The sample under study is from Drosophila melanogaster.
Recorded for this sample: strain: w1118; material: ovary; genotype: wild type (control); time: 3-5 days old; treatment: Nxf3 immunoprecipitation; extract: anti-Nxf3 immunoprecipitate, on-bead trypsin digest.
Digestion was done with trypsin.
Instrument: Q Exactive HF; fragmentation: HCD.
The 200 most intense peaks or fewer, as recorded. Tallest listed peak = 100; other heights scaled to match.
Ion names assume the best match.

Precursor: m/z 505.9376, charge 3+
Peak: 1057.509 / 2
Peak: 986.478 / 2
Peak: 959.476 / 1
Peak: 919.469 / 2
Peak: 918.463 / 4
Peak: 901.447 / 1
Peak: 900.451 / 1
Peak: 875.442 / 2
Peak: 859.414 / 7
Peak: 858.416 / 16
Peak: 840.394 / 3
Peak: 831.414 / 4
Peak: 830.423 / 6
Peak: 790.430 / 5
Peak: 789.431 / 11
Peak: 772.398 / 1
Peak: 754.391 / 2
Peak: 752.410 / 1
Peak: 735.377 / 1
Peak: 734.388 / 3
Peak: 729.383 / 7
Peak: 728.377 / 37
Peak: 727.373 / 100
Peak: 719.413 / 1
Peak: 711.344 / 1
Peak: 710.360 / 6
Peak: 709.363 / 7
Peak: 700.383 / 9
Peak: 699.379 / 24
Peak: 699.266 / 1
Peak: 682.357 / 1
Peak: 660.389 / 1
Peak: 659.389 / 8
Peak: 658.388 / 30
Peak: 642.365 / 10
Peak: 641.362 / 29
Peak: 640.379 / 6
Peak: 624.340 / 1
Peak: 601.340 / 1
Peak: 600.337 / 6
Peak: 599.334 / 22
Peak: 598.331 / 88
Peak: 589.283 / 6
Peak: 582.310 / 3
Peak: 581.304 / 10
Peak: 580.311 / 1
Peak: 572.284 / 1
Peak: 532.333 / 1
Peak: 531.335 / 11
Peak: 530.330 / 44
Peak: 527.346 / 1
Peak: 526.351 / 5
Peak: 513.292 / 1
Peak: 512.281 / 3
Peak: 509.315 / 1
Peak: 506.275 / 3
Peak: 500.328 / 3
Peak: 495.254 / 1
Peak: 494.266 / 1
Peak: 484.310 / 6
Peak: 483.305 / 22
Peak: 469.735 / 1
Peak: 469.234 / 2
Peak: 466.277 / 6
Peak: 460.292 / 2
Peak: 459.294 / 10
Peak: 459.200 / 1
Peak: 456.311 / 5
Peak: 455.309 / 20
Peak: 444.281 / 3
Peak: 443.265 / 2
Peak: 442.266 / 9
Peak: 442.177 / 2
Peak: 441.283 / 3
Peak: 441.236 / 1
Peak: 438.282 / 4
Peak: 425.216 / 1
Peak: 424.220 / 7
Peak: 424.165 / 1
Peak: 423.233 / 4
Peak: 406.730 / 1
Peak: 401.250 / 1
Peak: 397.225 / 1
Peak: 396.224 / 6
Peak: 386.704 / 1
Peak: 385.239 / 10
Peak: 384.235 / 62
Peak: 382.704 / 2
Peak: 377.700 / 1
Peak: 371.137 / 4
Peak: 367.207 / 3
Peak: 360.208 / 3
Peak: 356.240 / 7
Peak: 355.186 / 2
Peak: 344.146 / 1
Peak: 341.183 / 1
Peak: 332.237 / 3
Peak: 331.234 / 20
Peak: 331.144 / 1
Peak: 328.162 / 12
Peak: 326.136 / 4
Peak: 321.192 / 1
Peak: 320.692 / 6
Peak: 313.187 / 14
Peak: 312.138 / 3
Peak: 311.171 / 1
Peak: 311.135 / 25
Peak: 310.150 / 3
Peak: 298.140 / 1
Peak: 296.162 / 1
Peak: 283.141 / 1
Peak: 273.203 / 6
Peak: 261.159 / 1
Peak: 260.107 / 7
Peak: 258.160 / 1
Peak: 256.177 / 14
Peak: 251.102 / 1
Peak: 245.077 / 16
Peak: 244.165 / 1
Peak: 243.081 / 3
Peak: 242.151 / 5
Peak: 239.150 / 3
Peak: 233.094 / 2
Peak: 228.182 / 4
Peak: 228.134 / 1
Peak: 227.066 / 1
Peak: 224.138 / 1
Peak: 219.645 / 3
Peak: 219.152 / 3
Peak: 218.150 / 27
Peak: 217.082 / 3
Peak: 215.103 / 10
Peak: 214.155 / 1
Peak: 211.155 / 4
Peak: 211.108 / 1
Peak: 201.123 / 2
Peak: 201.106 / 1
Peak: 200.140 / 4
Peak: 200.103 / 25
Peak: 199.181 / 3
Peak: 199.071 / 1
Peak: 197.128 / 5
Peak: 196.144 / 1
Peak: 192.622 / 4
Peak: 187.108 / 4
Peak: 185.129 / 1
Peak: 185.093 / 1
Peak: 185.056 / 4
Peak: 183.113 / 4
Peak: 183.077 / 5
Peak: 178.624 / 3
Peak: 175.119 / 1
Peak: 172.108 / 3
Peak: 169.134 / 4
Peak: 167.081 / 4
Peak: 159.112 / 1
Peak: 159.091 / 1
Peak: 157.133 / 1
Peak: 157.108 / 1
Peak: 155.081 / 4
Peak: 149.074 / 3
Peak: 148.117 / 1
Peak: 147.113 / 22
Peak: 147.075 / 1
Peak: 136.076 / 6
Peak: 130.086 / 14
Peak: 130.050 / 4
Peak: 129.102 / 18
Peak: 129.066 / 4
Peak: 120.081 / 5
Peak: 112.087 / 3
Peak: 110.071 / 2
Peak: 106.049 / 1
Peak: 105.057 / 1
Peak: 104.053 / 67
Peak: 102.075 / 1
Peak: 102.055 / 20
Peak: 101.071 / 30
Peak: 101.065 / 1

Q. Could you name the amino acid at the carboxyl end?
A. K = lysine.

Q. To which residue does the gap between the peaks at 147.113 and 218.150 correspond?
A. A residue mass of 71.037, that of alanine (A), matches the observed gap of 71.037.

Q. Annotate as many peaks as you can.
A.
mz,ion
101.07,y2-NH3++
101.07,immonium Q
102.06,immonium E
102.08,immonium Q 13C
104.05,immonium M
105.06,immonium M 13C
112.09,immonium R-NH3
120.08,b2-NH3++
129.10,y1-H2O
130.09,y1-NH3
147.11,y1
148.12,y1 13C
157.13,int(LA-CO)
172.11,int(QA-CO)
185.13,int(LA)
187.11,int(VD-CO)
192.62,b3++
200.10,int(QA)
200.14,y2-H2O
201.11,int(QA) 13C
201.12,y2-NH3
214.16,int(QL-CO)
215.10,int(VD)
217.08,int(DE-CO)
218.15,y2
219.15,y2 13C
227.07,int(DE-H2O)
228.13,int(VQ)
228.18,a2
239.15,b2-NH3
242.15,int(QL)
245.08,int(DE)
256.18,b2
260.11,int(MQ)
313.19,int(AQL)
326.14,int(VDE-H2O)
328.16,int(QAQ)
331.14,int(MQA)
331.23,y3
332.24,y3 13C
344.15,int(VDE)
355.19,b6-H2O++
356.24,a3
367.21,b3-NH3
384.24,b3
385.24,b3 13C
386.70,y7-NH3++
441.28,y4-H2O
442.27,y4-NH3
443.27,y4-NH3 13C
455.31,a4
456.31,a4 13C
459.20,int(MQAQ)
459.29,y4
466.28,b4-NH3
483.31,b4
484.31,b4 13C
530.33,y5
531.34,y5 13C
532.33,y5 13C2
581.30,b5-NH3
582.31,b5-NH3 13C
598.33,b5
599.33,b5 13C
600.34,b5 13C2
601.34,b5 13C3
641.36,y6-NH3
642.37,y6-NH3 13C
658.39,y6
659.39,y6 13C
660.39,y6 13C2
699.38,a6
700.38,a6 13C
709.36,b6-H2O
710.36,b6-H2O 13C
727.37,b6
728.38,b6 13C
729.38,b6 13C2
772.40,y7-NH3
789.43,y7
790.43,y7 13C
830.42,a7
858.42,b7
859.41,b7 13C
918.46,y8
919.47,y8 13C
986.48,b8
1057.51,b9

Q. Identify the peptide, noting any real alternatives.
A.
* RVQVDEMQAQLAK	0.99